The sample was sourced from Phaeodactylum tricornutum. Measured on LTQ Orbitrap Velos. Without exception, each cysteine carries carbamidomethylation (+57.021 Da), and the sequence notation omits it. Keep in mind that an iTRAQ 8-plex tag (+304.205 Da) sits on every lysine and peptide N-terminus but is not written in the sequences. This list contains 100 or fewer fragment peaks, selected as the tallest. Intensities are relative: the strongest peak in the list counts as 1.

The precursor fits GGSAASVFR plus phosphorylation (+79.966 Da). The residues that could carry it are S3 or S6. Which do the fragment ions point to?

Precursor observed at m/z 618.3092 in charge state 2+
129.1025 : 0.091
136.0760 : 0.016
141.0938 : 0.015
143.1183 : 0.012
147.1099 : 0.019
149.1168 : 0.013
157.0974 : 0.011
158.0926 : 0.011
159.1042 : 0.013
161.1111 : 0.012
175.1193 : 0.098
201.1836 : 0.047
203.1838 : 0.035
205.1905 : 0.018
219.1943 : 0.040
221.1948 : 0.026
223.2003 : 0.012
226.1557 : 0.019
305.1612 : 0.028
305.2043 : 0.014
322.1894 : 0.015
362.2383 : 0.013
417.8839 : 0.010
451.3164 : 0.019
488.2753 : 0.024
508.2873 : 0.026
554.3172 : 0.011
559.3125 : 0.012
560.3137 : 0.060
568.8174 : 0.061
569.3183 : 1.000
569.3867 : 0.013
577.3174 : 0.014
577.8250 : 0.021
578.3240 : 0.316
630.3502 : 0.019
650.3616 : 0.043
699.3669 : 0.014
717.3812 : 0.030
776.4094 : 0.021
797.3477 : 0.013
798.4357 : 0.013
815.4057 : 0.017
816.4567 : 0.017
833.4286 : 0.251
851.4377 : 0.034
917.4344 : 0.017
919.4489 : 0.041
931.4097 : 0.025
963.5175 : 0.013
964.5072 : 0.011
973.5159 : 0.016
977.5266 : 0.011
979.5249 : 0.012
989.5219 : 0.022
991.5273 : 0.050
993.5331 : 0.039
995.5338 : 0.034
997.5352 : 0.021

The site is S3, that is, GGS(ph)AASVFR. The ion evidence from y4 at 508.2873 and y6 at 650.3616 matches a modified S3 and not a modification on S6.

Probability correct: 99%
Interpreted peaks: 158.0926 y1-NH3 | 175.1193 y1 | 305.1612 y2-NH3 | 322.1894 y2 | 362.2383 b1 | 488.2753 b3-H3PO4 | 508.2873 y4 | 559.3125 b4-H3PO4 | 569.3183 prec-H3PO4++ | 630.3502 b5-H3PO4 | 650.3616 y6 | 717.3812 b6-H3PO4 | 776.4094 y8-H3PO4 | 797.3477 b6-H2O | 816.4567 b7-H3PO4 | 963.5175 b8-H3PO4 | 964.5072 b8-H3PO4 iso1